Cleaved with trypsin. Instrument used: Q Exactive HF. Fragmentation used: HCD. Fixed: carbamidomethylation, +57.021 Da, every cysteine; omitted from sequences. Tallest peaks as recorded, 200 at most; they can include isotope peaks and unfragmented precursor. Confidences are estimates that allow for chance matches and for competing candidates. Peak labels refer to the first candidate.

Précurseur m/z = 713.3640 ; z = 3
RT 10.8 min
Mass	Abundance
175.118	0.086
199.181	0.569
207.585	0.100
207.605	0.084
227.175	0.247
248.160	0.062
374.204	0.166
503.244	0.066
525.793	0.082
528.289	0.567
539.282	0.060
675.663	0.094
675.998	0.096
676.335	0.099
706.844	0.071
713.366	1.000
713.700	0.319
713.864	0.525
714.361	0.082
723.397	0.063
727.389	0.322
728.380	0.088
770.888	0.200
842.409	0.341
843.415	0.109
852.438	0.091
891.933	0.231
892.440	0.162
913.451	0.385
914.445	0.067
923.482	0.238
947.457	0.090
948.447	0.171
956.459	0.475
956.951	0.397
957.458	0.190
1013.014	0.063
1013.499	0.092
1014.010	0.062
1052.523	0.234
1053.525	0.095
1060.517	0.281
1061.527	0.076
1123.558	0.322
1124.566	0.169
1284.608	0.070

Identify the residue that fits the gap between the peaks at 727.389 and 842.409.
With a residue mass of 115.027, aspartate (D) matches the gap of 115.020.

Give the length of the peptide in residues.
Length: 18 residues.

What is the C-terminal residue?
Arginine, R.

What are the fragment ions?
175.12 is y1 | 528.29 is y4 | 727.39 is y6 | 842.41 is y7 | 913.45 is y8 | 1060.52 is y9 | 1284.61 is y11 | 706.84 is y12++ | 770.89 is y13++ | 891.93 is y15++ | 956.46 is y16++ | 1013.01 is y17++ | 227.18 is b2 | 207.61 is y3-NH3++ | 947.46 is y16-H2O++ | 923.48 is b8-H2O | 199.18 is a2 | 713.37 is prec+++ | 713.70 is prec+++ iso1 | 843.42 is y7 iso1 | 892.44 is y15++ iso1 | 1061.53 is y9 iso1

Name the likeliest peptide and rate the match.
ILENQKQSHFADAQPQQR
ID confidence: 99%
Competing matches: none

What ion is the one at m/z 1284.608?
The signal at m/z 1284.608 is annotated y11: the last 11 residues (SHFADAQPQQR), charge 1+.

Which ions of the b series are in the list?
b2.

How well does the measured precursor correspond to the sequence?
+1.7 ppm, based on a calculated m/z of 713.3628.

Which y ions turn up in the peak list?
y1, y4, y6, y7, y8, y9, y11, y12, y13, y15, y16 and y17.